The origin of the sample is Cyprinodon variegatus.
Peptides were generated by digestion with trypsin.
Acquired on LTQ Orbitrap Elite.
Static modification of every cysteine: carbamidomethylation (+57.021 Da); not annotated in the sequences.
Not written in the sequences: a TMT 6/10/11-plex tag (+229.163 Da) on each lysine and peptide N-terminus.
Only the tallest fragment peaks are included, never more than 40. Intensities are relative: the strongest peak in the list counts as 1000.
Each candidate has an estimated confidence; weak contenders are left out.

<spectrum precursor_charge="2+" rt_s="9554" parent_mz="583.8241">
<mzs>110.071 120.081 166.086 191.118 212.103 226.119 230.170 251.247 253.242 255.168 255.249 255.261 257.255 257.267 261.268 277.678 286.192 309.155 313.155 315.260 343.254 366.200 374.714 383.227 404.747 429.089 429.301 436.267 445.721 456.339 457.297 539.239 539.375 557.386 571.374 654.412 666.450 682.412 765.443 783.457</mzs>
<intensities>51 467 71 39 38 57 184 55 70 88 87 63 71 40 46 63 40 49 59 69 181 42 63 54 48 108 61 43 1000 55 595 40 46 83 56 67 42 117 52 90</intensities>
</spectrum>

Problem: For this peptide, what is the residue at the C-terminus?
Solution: Phenylalanine, F.

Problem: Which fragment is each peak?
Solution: 166.086 is y1 +F | 313.155 is y2 +F | 343.254 is b1 +L | 457.297 is b2 +N | 682.412 is b4 +PQ | 783.457 is b5 +T | 765.443 is b5-H2O | 315.260 is a1 | 429.301 is a2 | 654.412 is a4 | 120.081 is immonium F | 230.170 is intact tag

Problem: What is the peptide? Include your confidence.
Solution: LNPQTAFF
Est. probability: 0.99

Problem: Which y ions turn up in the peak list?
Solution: y1 and y2.

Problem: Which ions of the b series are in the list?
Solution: b1, b2, b4 and b5.